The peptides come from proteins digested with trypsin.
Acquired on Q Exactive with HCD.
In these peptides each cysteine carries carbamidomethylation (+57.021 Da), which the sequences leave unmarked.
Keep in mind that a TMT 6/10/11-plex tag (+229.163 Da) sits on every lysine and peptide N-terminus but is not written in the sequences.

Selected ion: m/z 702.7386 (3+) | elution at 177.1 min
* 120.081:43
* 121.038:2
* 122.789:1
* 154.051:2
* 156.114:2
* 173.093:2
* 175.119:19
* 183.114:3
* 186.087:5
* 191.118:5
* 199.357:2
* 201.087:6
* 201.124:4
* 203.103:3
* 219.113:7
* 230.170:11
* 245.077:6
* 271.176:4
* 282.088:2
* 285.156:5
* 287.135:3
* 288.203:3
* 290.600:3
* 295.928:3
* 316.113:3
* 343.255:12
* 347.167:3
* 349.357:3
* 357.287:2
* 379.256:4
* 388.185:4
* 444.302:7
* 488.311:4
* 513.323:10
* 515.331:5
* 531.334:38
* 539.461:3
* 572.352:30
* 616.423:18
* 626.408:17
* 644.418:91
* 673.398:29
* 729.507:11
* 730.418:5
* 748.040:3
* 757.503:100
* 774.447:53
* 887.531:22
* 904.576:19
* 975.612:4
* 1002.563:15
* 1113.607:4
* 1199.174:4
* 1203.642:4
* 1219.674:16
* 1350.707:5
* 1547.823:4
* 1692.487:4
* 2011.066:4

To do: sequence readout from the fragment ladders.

For the precursor at m/z 702.7386 in charge state 3+, the neutral mass is 2105.194 Da.

y ions in order from the C-terminus, measured from water plus a proton (19.018):
y1 175.119: +156.101 = R
y2 288.203: +113.084 = L/I
y4 515.331: +227.128 = a gap consistent with A + R, or L/I + N, or Q + V
y5 572.352: +57.021 = G
y6 673.398: +101.046 = T
y7 774.447: +101.049 = T
y8 887.531: +113.084 = L/I
y9 1002.563: +115.032 = D
Intact peptide (MH+) less the final y ion: 1103.64 = unidentified residues

b ladder, starting at 1.007 for a proton, read from the N-terminus:
b1 343.255: +342.248 = L/I with the terminal +229.16
b2 444.302: +101.047 = T
b3 531.334: +87.032 = S
b4 644.418: +113.084 = L/I
b5 757.503: +113.085 = L/I
b6 904.576: +147.073 = F
b7 975.612: +71.036 = A
b9 1219.674: +244.062 = a gap consistent with D + E

From b 975.612, y 1002.563 and the neutral mass: 129.03 = E

Putting the steps together: LTSLLFAEDLTTG[227.128]LR. This is not a full sequence. Read L as L or I.

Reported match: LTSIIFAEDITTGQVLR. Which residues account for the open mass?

227.128: QV, 227.127 by calculation
Whole peptide: calculated 2105.194 Da, measured 2105.194.

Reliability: 99%
Peak annotations: 175.12 -> y1+, 288.20 -> y2+, 515.33 -> y4+, 572.35 -> y5+, 673.40 -> y6+, 774.45 -> y7+, 887.53 -> y8+, 1002.56 -> y9+, 343.26 -> b1+, 444.30 -> b2+, 531.33 -> b3+, 644.42 -> b4+, 757.50 -> b5+, 904.58 -> b6+, 975.61 -> b7+, 1219.67 -> b9+, 271.18 -> y2-NH3+, 513.32 -> b3-H2O+, 626.41 -> b4-H2O+, 616.42 -> a4+, 729.51 -> a5+, 173.09 -> AE-CO internal, 183.11 -> SI-H2O internal, 186.09 -> GQ internal, 191.12 -> FA-CO internal, 201.09 -> AE internal, 201.12 -> SI internal, 203.10 -> TT internal, 219.11 -> FA internal, 245.08 -> ED internal, 285.16 -> GQV internal, 287.14 -> TGQ internal, 316.11 -> AED internal, 388.19 -> TTGQ internal, 120.08 -> Imm-F, 230.17 -> tag ion